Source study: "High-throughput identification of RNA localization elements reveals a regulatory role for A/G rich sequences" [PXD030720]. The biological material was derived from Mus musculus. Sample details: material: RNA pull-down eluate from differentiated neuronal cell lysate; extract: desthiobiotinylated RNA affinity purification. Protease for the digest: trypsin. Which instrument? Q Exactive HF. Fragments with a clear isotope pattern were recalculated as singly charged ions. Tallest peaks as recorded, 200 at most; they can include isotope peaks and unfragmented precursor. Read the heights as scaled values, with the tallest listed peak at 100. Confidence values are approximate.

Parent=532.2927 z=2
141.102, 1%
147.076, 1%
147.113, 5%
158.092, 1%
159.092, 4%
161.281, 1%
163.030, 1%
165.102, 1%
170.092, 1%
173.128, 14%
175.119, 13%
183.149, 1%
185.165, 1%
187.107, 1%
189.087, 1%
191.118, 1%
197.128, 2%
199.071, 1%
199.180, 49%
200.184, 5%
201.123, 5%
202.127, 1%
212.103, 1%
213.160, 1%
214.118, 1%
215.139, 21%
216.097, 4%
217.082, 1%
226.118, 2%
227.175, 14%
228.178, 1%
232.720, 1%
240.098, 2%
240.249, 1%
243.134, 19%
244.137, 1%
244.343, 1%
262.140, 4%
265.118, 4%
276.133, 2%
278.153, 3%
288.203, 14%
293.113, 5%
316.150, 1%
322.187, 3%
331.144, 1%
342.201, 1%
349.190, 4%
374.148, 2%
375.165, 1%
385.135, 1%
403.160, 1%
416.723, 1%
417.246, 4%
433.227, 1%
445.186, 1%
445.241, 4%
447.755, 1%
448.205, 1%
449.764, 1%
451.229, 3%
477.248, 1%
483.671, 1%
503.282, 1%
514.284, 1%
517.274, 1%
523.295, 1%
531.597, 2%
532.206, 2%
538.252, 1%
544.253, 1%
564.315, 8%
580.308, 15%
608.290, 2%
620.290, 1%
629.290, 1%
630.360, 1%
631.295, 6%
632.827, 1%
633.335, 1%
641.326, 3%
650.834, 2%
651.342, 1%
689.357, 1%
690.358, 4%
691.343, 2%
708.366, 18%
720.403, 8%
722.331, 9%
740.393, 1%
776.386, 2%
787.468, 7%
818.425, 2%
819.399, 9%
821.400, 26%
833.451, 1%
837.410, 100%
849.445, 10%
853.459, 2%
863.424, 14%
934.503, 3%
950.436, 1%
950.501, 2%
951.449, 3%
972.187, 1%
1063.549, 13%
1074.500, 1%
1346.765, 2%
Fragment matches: 175.119 [y1 +R] | 288.203 [y2 +L] | 417.246 [y3 +E] | 580.308 [y4 +Y] | 708.366 [y5 +Q] | 837.410 [y6 +E] | 950.501 [y7 +I] | 227.175 [b2 +LI] | 776.386 [b6] | 158.092 [y1-NH3] | 690.358 [y5-H2O] | 691.343 [y5-NH3] | 819.399 [y6-H2O] | 199.180 [a2] | 215.139 [int(IE-CO)] | 243.134 [int(IE)] | 265.118 [int(YE-CO)] | 293.113 [int(YE)] | 200.184 [a2 isotope] | 228.178 [b2 isotope] | 244.137 [int(IE) isotope]
Suggested sequence: LIEQYELR (99%)
Mods: none; Calculated monoisotopic mass: 1062.5710 Da; Precursor error: -0.1 ppm; Share of listed intensity explained: 57%; Backbone bonds with an ion: 7 of 7; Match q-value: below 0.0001; From protein: Alpha-taxilin (Txlna, Q6PAM1)